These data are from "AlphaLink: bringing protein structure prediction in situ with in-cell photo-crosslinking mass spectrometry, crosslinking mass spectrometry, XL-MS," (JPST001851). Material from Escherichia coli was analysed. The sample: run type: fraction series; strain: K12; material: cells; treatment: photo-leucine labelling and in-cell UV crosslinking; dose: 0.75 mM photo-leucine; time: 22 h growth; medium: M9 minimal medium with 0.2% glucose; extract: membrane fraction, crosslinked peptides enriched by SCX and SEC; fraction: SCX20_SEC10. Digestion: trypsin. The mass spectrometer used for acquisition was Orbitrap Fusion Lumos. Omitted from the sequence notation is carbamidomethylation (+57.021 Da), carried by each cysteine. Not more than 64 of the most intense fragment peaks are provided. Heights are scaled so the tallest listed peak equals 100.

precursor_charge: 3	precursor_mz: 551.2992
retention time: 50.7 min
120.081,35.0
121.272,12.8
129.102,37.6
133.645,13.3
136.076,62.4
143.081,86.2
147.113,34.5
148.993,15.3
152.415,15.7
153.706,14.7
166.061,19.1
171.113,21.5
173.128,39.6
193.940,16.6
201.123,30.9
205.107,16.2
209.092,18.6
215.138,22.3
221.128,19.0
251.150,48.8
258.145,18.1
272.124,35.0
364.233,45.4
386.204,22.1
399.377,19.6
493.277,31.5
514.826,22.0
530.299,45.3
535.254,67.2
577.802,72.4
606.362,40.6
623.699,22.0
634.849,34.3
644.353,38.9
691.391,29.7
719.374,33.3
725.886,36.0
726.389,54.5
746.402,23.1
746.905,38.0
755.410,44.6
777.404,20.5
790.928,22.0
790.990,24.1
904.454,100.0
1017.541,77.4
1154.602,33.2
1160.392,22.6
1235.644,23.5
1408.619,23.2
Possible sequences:
1. AAEIIHIGQAIMEQK 0.99
Modifications: none
Precursor error: -0.3 ppm
Matched intensity: 52%
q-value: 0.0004
Species: Escherichia coli
Precursor neutral mass: 1650.876 Da
Order taken from the database: G8-Q9, A10-I11, M12-Q14
Peak identities:
120.081,35.0 = ?
121.272,12.8 = ?
129.102,37.6 = y1-H2O
133.645,13.3 = ?
136.076,62.4 = ?
143.081,86.2 = b2
147.113,34.5 = y1
148.993,15.3 = ?
152.415,15.7 = ?
153.706,14.7 = ?
166.061,19.1 = ?
171.113,21.5 = internal-IG
173.128,39.6 = ?
193.940,16.6 = ?
201.123,30.9 = ?
205.107,16.2 = ?
209.092,18.6 = ?
215.138,22.3 = ?
221.128,19.0 = ?
251.150,48.8 = internal-IH
258.145,18.1 = y2-NH3
272.124,35.0 = b3
364.233,45.4 = internal-IIH
386.204,22.1 = y3-H2O
399.377,19.6 = ?
493.277,31.5 = internal-EIIH
514.826,22.0 = ?
530.299,45.3 = ?
535.254,67.2 = y4
577.802,72.4 = y10 2+
606.362,40.6 = ?
623.699,22.0 = ?
634.849,34.3 = ?
644.353,38.9 = ?
691.391,29.7 = ?
719.374,33.3 = y6
725.886,36.0 = ?
726.389,54.5 = ?
746.402,23.1 = y13-H2O 2+
746.905,38.0 = y13-H2O 2+ 13C
755.410,44.6 = y13 2+
777.404,20.5 = ?
790.928,22.0 = y14 2+
790.990,24.1 = ?
904.454,100.0 = y8
1017.541,77.4 = y9
1154.602,33.2 = y10
1160.392,22.6 = ?
1235.644,23.5 = ?
1408.619,23.2 = ?